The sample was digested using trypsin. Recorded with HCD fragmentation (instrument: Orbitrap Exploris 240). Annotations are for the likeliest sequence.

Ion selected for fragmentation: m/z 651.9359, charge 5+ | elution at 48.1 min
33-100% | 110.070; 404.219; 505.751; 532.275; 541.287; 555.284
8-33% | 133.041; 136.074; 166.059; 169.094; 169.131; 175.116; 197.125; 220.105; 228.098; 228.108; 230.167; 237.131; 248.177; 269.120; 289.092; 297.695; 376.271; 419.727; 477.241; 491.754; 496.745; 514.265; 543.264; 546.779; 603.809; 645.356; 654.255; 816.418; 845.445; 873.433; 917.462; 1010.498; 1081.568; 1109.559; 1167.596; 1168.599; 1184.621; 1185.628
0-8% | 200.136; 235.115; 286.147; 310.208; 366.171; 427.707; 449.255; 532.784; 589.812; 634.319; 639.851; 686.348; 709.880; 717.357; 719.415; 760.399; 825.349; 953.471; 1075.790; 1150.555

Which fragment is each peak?
- 175.116: y1
- 404.219: y3
- 532.275: y4
- 645.356: y5
- 816.418: y7
- 917.462: y8
- 1184.621: y11
- 237.131: b2
- 297.695: b3²⁺
- 419.727: b5²⁺
- 953.471: b6
- 477.241: b6²⁺
- 1010.498: b7
- 505.751: b7²⁺
- 1109.559: b8
- 555.284: b8²⁺
- 603.809: b9²⁺
- 709.880: b11²⁺
- 286.147: y2-NH3
- 514.265: y4-H2O
- 1167.596: y11-NH3
- 496.745: b7-H2O²⁺
- 1081.568: a8
- 169.094: internal PA
- 169.131: internal VP-CO
- 197.125: internal VP
- 235.115: internal HP
- 289.092: internal C(+57.02)Q
- 310.208: internal PVI
- 366.171: internal VEH
- 110.070: immonium H
- 133.041: immonium C(cam)
- 230.167: tag ion
- 1168.599: y11-NH3 13C
- 1185.628: y11 13C

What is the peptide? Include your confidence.
VHK(+229.16)EDDGVPVIC(+57.02)QVEHPAVTGNLQTQR
Reliability: 90%
Next best: none

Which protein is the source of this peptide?
Cell adhesion molecule 1 (Cadm1, Q8R5M8), residues 212 to 238.

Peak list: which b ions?
b2, b3, b5, b6, b7, b8, b9 and b11.

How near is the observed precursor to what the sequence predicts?
From the calculated m/z, 651.9407, an error of -7.3 ppm follows.

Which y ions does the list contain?
y1, y3, y4, y5, y7, y8 and y11.